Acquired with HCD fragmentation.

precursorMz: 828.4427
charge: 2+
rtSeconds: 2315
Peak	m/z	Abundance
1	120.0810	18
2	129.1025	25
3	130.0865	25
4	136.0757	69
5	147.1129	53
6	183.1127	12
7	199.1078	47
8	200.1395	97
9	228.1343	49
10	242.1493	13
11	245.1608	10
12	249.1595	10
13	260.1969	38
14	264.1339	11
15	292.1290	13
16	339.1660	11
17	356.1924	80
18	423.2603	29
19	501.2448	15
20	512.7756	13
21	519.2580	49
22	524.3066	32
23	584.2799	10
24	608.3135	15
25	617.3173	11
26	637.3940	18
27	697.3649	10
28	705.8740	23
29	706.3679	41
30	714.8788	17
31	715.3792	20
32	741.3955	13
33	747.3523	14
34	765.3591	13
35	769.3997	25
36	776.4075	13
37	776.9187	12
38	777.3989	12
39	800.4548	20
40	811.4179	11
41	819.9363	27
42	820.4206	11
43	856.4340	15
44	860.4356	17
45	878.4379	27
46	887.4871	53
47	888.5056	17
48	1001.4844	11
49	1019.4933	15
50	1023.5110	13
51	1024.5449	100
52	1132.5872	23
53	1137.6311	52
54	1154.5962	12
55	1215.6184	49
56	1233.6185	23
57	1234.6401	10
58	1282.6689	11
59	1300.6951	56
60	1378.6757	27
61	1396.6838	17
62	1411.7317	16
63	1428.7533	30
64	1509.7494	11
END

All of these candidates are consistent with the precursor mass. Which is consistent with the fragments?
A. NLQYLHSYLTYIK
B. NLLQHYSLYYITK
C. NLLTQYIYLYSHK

The answer is A. Count of matched b and y ions: 23 for A, 11 for B and 5 for C.

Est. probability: 0.99
Explained peaks:
y1-H2O 129.1025
y1-NH3 130.0865
immonium Y 136.0757
y1 147.1129
a2 200.1395
b2 228.1343
internal LQ 242.1493
y2 260.1969
internal QY-CO 264.1339
internal QY 292.1290
b3-NH3 339.1660
b3 356.1924
y3 423.2603
b4-H2O 501.2448
y8²⁺ 512.7756
b4 519.2580
y4 524.3066
b10-H2O²⁺ 608.3135
b10²⁺ 617.3173
y5 637.3940
y11-H2O²⁺ 705.8740
y11-NH3²⁺ 706.3679
y11²⁺ 714.8788
y11²⁺ 13C 715.3792
b6 769.3997
y6 800.4548
precursor-NH3²⁺ 819.9363
b7 856.4340
y7 887.4871
b8-H2O 1001.4844
b8 1019.4933
y8 1024.5449
b9 1132.5872
y9 1137.6311
b10-H2O 1215.6184
b10 1233.6185
y10 1300.6951
b11-H2O 1378.6757
b11 1396.6838
y11-NH3 1411.7317
y11 1428.7533